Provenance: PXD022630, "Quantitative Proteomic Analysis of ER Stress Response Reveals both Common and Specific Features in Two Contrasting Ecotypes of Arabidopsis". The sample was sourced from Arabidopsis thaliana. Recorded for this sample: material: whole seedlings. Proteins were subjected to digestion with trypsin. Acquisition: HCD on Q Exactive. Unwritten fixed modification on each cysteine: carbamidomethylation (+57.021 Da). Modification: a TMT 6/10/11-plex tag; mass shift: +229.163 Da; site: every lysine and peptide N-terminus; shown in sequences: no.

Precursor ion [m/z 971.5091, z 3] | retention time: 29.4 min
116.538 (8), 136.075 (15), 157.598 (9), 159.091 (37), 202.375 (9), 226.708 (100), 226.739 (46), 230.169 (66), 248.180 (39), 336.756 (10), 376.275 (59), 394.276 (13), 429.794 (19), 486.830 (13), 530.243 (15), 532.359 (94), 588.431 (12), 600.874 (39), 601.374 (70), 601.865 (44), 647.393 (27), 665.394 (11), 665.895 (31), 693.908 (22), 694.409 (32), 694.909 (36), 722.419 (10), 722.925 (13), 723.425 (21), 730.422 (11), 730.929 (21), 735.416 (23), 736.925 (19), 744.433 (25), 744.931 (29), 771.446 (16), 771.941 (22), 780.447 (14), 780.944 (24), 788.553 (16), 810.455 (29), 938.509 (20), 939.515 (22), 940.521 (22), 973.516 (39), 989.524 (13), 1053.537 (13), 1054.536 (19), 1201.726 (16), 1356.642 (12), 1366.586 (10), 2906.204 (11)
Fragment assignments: y3 (532.359), tag ion (230.169), y1 (376.275), b8²⁺ (600.874), immonium W (159.091), b10²⁺ 13C2 (694.909), b10²⁺ 13C (694.409), b11²⁺ 13C (744.931), y5 (810.455), y4 (647.393), b11²⁺ (744.433), b11-H2O²⁺ (735.416), y7 13C2 (940.521), b10²⁺ (693.908), b12-NH3²⁺ 13C (771.941), y7 13C (939.515), y7 (938.509), b4²⁺ (429.794), b12-NH3²⁺ (771.446), immonium Y (136.075), y8 (1053.537), b3²⁺ (394.276), b9²⁺ (665.394)
Possible identities:
* KLSAIGGDEGTAWDDGAYDGVK (99%)
Modified residues: only the fixed ones; Backbone bonds with an ion: 12 of 21; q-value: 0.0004; Observed mass: 2911.505 Da